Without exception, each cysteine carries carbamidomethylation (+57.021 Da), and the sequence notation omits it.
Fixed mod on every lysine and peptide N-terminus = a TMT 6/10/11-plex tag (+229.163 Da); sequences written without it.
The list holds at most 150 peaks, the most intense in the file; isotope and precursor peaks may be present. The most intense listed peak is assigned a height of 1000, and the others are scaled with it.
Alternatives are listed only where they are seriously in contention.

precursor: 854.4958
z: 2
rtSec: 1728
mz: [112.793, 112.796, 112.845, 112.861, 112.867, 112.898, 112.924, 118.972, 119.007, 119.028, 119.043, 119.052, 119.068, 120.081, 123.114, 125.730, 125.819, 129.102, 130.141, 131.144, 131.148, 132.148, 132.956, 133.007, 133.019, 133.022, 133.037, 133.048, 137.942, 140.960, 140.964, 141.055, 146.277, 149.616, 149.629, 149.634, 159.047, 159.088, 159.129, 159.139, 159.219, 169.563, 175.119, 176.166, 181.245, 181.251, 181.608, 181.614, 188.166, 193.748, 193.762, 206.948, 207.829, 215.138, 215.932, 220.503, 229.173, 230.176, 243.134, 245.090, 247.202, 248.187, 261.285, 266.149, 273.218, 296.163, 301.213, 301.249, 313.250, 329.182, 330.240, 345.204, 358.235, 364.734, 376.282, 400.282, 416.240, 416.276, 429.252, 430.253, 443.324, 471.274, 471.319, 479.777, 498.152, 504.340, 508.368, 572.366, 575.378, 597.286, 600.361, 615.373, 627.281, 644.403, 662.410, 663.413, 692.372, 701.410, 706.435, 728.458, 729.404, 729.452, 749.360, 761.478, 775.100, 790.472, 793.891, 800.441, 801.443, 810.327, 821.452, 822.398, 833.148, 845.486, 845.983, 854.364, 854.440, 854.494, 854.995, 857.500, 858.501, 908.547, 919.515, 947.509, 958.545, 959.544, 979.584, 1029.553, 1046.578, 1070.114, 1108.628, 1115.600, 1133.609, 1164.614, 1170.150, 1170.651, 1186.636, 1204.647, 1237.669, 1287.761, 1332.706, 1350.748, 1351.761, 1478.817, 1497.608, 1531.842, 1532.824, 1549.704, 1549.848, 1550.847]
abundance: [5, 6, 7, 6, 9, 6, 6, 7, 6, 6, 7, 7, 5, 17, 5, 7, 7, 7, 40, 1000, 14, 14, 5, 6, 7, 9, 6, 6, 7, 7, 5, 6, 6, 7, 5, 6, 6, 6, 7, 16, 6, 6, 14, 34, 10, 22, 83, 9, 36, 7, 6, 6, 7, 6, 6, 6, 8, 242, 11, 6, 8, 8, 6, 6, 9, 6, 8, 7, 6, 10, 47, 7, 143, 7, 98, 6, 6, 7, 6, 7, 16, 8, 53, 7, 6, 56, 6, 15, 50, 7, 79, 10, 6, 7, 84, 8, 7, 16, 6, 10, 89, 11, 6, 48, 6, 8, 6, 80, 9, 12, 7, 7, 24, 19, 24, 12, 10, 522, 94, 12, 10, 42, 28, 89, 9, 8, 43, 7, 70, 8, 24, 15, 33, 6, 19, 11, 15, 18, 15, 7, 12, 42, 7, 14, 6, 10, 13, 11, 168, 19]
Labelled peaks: 376.282 (y1 +K); 504.340 (y2 +Q); 575.378 (y3 +A); 662.410 (y4 +S); 761.478 (y5 +V); 908.547 (y6 +F); 979.584 (y7 +A); 1108.628 (y8 +E); 1237.669 (y9 +E); 1350.748 (y10 +L); 358.235 (b1 +Q); 471.319 (b2 +L); 600.361 (b3 +E); 729.404 (b4 +E); 800.441 (b5 +A); 947.509 (b6 +F); 1046.578 (b7 +V); 1133.609 (b8 +S); 1204.647 (b9 +A); 1332.706 (b10 +Q); 644.403 (y4-H2O); 1029.553 (b7-NH3); 1115.600 (b8-H2O); 1186.636 (b9-H2O); 330.240 (a1); 443.324 (a2); 572.366 (a3); 701.410 (a4); 919.515 (a6); 845.486 (precursor-H2O²⁺); 845.983 (precursor-NH3²⁺); 854.494 (precursor²⁺); 243.134 (int(LE)); 120.081 (imm(F)); 130.141 (reporter); 131.144 (reporter); 131.148 (reporter); 132.148 (reporter isotope); 663.413 (y4 isotope); 801.443 (b5 isotope); 854.995 (precursor²⁺ isotope); 1351.761 (y10 isotope)
Proposed sequence: QLEEAFVSAQK
Confidence in the match: confident
Not ruled out: -
Precursor mass error: +9.5 ppm
Backbone bonds with an ion: 10 of 10
Organism: Escherichia coli

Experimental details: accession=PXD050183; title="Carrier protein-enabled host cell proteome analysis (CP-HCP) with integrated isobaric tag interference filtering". Organism(s): Escherichia coli. Recorded for this sample: strain: DH5-alpha; material: cell lysate digest; medium: LB broth. Digest: trypsin. The mass spectrometer used was Orbitrap Fusion, with HCD as the fragmentation method.